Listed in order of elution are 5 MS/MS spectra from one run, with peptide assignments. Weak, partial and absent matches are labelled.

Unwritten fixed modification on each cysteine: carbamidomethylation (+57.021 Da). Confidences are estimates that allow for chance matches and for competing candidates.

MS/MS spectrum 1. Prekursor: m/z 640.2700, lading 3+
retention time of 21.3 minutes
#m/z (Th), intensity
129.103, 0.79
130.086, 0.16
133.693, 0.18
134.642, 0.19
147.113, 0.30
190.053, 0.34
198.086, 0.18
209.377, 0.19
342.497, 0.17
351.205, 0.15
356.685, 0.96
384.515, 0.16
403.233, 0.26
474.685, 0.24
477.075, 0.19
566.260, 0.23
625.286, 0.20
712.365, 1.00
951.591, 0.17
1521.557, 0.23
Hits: no peptide assigned

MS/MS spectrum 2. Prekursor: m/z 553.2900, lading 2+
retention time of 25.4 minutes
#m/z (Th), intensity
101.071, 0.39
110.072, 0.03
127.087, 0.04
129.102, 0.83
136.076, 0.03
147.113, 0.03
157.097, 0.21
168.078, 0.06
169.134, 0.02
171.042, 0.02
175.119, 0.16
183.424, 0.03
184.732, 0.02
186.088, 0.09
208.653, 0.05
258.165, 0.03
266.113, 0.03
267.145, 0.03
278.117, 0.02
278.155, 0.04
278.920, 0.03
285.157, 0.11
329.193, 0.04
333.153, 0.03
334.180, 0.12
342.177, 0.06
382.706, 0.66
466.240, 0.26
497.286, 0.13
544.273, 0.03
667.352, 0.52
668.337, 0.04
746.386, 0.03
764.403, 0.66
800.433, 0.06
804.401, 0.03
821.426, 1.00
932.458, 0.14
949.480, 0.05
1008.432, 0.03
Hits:
1. GVQWM(+15.99)ELVK (confidence 0.40)
Peak identities: immonium Q at 101.07, a2 at 129.10, y1 at 147.11, b2 at 157.10, b3-H2O at 267.15, b3 at 285.16, y7-H2O^2+ at 466.24, y6-NH3 at 804.40, y6 at 821.43, y7-NH3 at 932.46, y7 at 949.48

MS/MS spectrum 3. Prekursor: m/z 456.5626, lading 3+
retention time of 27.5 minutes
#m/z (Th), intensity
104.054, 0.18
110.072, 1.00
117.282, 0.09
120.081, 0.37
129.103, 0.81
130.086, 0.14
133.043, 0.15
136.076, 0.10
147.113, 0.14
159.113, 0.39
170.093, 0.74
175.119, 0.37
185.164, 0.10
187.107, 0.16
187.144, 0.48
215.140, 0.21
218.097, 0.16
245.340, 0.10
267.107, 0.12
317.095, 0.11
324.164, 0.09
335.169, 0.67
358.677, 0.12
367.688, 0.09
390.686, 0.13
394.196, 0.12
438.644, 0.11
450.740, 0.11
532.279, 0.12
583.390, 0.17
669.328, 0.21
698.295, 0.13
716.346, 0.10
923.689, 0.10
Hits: no confident match

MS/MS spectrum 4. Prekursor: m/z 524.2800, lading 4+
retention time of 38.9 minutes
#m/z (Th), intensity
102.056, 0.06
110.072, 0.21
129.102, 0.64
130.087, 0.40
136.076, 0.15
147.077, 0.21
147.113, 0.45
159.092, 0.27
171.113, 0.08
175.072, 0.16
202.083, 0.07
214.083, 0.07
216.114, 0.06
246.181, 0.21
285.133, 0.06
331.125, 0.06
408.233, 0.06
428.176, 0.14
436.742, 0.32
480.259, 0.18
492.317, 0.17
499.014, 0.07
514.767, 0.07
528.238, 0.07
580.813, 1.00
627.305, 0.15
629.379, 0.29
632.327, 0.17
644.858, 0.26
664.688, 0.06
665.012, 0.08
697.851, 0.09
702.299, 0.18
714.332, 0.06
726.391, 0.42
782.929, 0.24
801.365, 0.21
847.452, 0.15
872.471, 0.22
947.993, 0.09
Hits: unidentified

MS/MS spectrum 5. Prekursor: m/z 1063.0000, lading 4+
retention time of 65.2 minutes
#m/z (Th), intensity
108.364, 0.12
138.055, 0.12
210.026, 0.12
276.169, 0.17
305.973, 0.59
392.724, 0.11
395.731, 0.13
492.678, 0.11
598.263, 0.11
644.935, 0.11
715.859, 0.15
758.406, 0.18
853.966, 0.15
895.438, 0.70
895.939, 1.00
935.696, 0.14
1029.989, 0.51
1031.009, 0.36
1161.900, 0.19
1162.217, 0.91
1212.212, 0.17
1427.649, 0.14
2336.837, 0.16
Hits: unassigned

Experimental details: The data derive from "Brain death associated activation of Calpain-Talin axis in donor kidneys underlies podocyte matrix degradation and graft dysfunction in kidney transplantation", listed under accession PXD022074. Biological source: Homo sapiens. Sample details: run type: fraction series; material: kidney cortex biopsy, pooled; fraction: gel slice 08. The protease here was trypsin. Instrument of acquisition: Q Exactive HF.